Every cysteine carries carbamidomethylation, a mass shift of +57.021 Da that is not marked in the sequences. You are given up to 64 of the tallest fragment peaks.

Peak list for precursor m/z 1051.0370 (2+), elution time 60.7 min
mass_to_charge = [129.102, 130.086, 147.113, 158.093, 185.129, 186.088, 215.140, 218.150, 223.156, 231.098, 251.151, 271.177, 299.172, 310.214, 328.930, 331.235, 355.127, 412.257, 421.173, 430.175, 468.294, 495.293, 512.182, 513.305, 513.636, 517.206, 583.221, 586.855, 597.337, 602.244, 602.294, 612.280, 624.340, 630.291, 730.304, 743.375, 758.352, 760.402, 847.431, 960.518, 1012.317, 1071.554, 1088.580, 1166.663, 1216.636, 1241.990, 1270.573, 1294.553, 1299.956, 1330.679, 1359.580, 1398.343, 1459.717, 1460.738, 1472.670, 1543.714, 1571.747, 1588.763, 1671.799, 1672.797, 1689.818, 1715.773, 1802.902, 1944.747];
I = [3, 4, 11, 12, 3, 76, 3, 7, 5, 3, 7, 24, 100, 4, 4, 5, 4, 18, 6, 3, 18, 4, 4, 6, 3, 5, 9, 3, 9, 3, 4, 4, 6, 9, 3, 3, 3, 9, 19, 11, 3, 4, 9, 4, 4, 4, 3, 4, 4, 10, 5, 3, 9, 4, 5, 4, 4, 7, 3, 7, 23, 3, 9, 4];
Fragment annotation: y(1)-H2O at 129.102, y(1)-NH3 at 130.086, y(1) at 147.113, a(2) at 158.093, int AL at 185.129, b(2) at 186.088, int IT at 215.140, y(2) at 218.150, int HI-CO at 223.156, int TE at 231.098, int HI at 251.151, a(3) at 271.177, b(3) at 299.172, y(3) at 331.235, b(4) at 412.257, int YEH at 430.175, y(4) at 468.294, b(5)-H2O at 495.293, b(5) at 513.305, int SYEH at 517.206, y(5) at 597.337, b(6)-H2O at 624.340, y(6)-NH3 at 743.375, y(6) at 760.402, y(7) at 847.431, y(8) at 960.518, y(9)-NH3 at 1071.554, y(9) at 1088.580, y(10) at 1216.636, y(11) at 1330.679, y(12) at 1459.717, y(13)-NH3 at 1571.747, y(13) at 1588.763, y(14)-H2O at 1671.799, y(14)-NH3 at 1672.797, y(14) at 1689.818, y(15) at 1802.902
Suggested sequence: (+43.01)-AALITEENQQLSYEHIAK
Chance of being right: 99%
Modified residues: carbamylation on the N-terminus; Elemental formula: C91H145N25O32; Share of listed intensity explained: 80%; Bonds covered: 16 of 17

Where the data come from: Source species: Homo sapiens. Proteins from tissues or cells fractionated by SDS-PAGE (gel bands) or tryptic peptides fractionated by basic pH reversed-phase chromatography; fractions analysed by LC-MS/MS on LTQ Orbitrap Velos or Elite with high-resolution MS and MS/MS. Conditions of this sample: clinical group: histologically normal; time: adult; material: heart; extract: basic reversed-phase peptide fractionation; method: basic reversed-phase fractionation, LTQ Orbitrap Elite; fraction: 13. Proteolysis was carried out with trypsin. Fragmentation: HCD.